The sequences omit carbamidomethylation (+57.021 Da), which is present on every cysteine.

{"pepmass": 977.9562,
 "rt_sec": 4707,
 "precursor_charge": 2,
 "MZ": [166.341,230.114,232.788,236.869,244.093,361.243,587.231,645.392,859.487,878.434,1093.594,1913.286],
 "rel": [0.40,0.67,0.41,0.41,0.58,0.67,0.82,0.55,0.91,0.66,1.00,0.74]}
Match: DDENLQM[+15.9949]SFVDNVATLK (highly likely)
Molecular formula: C82H131N21O32S | Calculated monoisotopic mass: 1953.8990 Da | Error: -0.6 ppm | Share of listed intensity explained: 58% | Cleavages seen: 5 of 16 | Protein: Titin (Ttn, A2ASS6) | Residues: 7105-7121 | Precursor neutral mass: 1953.898 Da | Order not fixed by the main ion series: D1-L5, Q6-M7, S8-F9, V10-D11, N12-A14, T15-K17
Assignments:
244.09	internal EN
361.24	y3
587.23	b5
645.39	y6
859.49	y8
1093.59	y10

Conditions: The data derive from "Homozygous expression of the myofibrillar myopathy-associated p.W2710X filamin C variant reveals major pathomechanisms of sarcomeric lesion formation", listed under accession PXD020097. The sample was obtained from Mus musculus. Sample conditions: material: soleus muscle fiber sarcoplasm, laser-microdissected; extract: tryptic digest. Digestion was done with trypsin. MS instrument: Q Exactive.